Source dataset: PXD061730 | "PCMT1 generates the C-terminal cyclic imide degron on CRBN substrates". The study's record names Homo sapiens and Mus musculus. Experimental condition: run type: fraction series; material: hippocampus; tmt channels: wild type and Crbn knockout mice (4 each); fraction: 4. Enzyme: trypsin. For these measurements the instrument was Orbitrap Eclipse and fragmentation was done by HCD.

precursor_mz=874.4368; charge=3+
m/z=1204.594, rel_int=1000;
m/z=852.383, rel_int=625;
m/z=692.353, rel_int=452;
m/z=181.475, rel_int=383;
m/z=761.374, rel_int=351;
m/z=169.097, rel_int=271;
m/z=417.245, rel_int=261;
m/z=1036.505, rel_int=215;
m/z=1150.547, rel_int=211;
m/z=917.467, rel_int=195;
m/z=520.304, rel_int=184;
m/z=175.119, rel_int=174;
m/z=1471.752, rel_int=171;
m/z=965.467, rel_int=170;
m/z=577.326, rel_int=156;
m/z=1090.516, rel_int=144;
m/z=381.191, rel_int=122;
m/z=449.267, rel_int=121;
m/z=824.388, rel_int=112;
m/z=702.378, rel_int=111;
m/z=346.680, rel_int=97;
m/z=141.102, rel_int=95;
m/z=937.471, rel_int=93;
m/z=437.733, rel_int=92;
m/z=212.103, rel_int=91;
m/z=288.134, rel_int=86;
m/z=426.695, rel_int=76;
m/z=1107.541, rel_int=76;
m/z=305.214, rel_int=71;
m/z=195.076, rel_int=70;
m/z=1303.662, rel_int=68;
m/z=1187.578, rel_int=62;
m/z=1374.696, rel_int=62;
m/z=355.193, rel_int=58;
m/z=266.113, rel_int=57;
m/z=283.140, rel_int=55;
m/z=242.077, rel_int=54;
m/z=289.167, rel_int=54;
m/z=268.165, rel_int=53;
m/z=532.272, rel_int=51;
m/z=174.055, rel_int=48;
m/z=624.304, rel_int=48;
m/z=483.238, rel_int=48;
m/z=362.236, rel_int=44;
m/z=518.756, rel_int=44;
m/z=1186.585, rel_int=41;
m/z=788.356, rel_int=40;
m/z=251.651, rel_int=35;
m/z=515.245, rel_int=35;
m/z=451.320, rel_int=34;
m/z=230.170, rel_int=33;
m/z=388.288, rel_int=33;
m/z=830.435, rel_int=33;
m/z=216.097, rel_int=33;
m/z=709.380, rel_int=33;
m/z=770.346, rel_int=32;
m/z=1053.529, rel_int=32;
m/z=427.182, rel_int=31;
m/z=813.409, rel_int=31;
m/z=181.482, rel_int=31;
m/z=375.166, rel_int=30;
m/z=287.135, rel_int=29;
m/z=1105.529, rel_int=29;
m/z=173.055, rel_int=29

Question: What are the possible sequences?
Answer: (+304.21)-GSAGDC(+57.02)LANPAVPW(+3.99)SQGIDIER
ID confidence: 0.90

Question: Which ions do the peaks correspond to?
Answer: 141.102: int PA-28 | 169.097: int PA | 173.055: int GD | 175.119: y1 | 212.103: int NP | 216.097: int SQ | 268.165: int PAV | 283.140: int ANP | 287.135: y2-17 | 288.134: int PW(+3.99) | 305.214: intact tag | 362.236: b1 | 375.166: int PW(+3.99)S | 417.245: y3 | 449.267: b2 | 515.245: y4-17 | 520.304: b3 | 532.272: y4 | 577.326: b4 | 692.353: b5 | 702.378: y6 | 813.409: y7-17 | 824.388: a6 | 830.435: y7 | 852.383: b6 | 917.467: y8 | 937.471: a7 | 965.467: b7 | 1036.505: b8 | 1090.516: y9-17 | 1107.541: y9 | 1150.547: b9 | 1186.585: y10-18 | 1187.578: y10-17 | 1204.594: y10 | 1303.662: y11 | 1374.696: y12 | 1471.752: y13

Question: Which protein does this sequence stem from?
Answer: Glutamate receptor 3 (GRIA3, P42263, Homo sapiens), residues 335 to 356; the same sequence is also encoded elsewhere (other genes: 1).